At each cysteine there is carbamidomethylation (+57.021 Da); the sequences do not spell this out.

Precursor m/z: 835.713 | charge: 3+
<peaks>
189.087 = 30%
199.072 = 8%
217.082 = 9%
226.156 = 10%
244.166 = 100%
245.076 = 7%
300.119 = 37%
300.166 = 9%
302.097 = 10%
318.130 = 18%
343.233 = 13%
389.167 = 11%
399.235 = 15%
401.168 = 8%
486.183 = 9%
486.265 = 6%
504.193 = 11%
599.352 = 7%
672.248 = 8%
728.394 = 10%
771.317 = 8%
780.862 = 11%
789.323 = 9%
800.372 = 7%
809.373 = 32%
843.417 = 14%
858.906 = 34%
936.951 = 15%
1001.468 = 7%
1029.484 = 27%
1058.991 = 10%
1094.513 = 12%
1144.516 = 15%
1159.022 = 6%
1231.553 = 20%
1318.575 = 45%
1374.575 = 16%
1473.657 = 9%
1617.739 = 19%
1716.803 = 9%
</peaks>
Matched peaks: b2+ at 189.087, int. SE-H2O at 199.072, int. SE at 217.082, y2-H2O+ at 226.156, y2+ at 244.166, int. DE at 245.076, b3-H2O+ at 300.119, int. GK(gg) at 300.166, int. DEG at 302.097, b3+ at 318.130, y3+ at 343.233, b4+ at 389.167, int. VGK(gg) at 399.235, int. DEGV at 401.168, b5-H2O+ at 486.183, int. VGK(gg)S at 486.265, b5+ at 504.193, y5+ at 599.352, b7-H2O+ at 672.248, y6+ at 728.394, b8-H2O+ at 771.317, y13++ at 780.862, b8+ at 789.323, y14-H2O++ at 800.372, y14++ at 809.373, y7+ at 843.417, y15++ at 858.906, y17++ at 936.951, y18++ at 1001.468, y9+ at 1029.484, y19++ at 1058.991, y20++ at 1094.513, y10+ at 1144.516, y21++ at 1159.022, y11+ at 1231.553, y12+ at 1318.575, y14+ at 1617.739, y15+ at 1716.803
Shortlist:
  TSEADEGVVGK(gg)SSDGEDEQQVPK [0.99]
Modifications: a diglycine remnant of ubiquitin on K11
Formula: C100H161N29O46
Bonds covered: 17 of 22
Protein match: Nuclear factor interleukin-3-regulated protein (Nfil3, O08750)
Position in protein: 274-296
Measured neutral mass: 2504.117 Da

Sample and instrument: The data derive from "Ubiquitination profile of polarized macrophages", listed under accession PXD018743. Sample: Mus musculus. Sample conditions: material: macrophages; treatment: interleukin-4; extract: K-ε-GG ubiquitin remnant peptide enrichment. Proteins were digested with trypsin. The spectra come from Q Exactive, and fragmentation was by HCD.